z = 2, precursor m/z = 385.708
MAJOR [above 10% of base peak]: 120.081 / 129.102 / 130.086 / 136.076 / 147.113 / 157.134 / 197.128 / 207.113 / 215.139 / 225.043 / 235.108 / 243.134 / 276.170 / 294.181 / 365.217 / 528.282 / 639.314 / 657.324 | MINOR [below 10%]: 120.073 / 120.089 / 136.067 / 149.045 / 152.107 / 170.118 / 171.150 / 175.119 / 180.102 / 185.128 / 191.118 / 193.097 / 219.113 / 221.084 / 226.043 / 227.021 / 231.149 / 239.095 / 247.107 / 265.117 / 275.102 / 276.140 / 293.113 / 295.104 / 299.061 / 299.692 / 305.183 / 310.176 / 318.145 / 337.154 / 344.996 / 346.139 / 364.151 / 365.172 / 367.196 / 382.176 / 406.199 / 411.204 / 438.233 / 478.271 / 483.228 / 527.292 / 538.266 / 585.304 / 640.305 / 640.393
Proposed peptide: LEYAFK [almost certain]
Modifications: none
Molecular formula: C38H55N7O10
Monoisotopic mass: 769.4010 Da
Share of listed intensity explained: 80%
From protein: cAMP-dependent protein kinase catalytic subunit beta (PRKACB, P22694)
Organism: Homo sapiens
Residues whose order the peaks leave open: none
What each peak is:
120.08 → immonium F
129.10 → y1-H2O
130.09 → y1-NH3
136.08 → immonium Y
147.11 → y1
191.12 → int. AF-CO
207.11 → int. YA-CO
215.14 → a2
219.11 → int. AF
235.11 → int. YA
243.13 → b2
265.12 → int. EY-CO
275.10 → int. EY-H2O
276.17 → y2-H2O
293.11 → int. EY
294.18 → y2
346.14 → int. EYA-H2O
364.15 → int. EYA
365.22 → y3
382.18 → int. YAF
406.20 → b3
528.28 → y4
639.31 → y5-H2O
657.32 → y5

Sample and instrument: Sample source (organism): Homo sapiens. Proteins were cut into peptides with trypsin. Fragmentation used: HCD.